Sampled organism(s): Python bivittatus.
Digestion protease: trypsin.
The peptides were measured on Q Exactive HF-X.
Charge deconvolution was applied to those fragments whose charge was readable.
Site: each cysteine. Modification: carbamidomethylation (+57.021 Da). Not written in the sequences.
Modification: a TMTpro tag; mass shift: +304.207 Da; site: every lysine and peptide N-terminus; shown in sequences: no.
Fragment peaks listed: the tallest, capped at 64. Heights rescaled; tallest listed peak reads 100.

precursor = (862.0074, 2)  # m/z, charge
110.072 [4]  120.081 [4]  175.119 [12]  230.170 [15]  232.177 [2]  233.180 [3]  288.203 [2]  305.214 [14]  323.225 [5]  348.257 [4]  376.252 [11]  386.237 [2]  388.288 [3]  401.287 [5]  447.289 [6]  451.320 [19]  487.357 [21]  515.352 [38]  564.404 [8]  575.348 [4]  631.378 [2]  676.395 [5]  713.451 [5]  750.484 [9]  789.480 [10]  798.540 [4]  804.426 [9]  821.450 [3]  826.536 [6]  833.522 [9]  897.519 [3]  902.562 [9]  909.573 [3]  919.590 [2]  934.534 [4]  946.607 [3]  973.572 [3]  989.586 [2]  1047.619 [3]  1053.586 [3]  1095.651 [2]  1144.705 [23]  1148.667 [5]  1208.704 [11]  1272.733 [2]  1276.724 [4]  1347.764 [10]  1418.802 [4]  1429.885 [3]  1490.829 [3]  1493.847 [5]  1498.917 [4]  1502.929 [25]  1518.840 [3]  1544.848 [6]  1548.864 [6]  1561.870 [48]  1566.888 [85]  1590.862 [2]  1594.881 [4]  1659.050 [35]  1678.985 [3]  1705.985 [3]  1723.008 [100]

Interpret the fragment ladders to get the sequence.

For the precursor at m/z 862.0074 in charge state 2+, the neutral mass is 1722.000 Da.

y ladder (C-terminus first), start = water + proton (19.018):
y1 175.119: +156.101 = R
y2 288.203: +113.084 = L/I
y3 401.287: +113.084 = L/I
y5 631.378: +230.091 = a gap that could be E + T, or M + V
y6 821.450: +190.072 = W(+3.99)
y7 934.534: +113.084 = L/I
y8 1047.619: +113.085 = L/I
y9 1148.667: +101.048 = T
y10 1276.724: +128.057 = Q
y11 1347.764: +71.040 = A
From the last y ion to the whole peptide (MH+): 375.24 = A with the terminal +304.21

From a start of one proton (1.007), the b ions read from the N-terminal end:
b1 376.252: +375.245 = A with the terminal +304.21
b2 447.289: +71.037 = A
b3 575.348: +128.059 = Q
b4 676.395: +101.047 = T
b5 789.480: +113.085 = L/I
b6 902.562: +113.082 = L/I

Reading, N- to C-terminus: AAQTLLW[Trp->Kynurenin]{230.091}LLR (unresolved stretches are given as masses). L = Leu or Ile.

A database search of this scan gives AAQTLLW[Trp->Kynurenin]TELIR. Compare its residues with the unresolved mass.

230.091 Da is TE, whose residues add up to 230.090.
The whole peptide comes to 1722.000 Da, against 1722.000 measured.

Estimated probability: 90%
Interpreted peaks: 1723.008 is parent, 305.214 is whole tag, 175.119 is y1, 376.252 is b1, 1347.764 is y11, 789.480 is b5, 804.426 is y6-NH3, 902.562 is b6, 447.289 is b2, 401.287 is y3, 676.395 is b4, 1148.667 is y9, 575.348 is b3, 348.257 is a1, 1276.724 is y10, 934.534 is y7, 1047.619 is y8, 821.450 is y6, 288.203 is y2, 631.378 is y5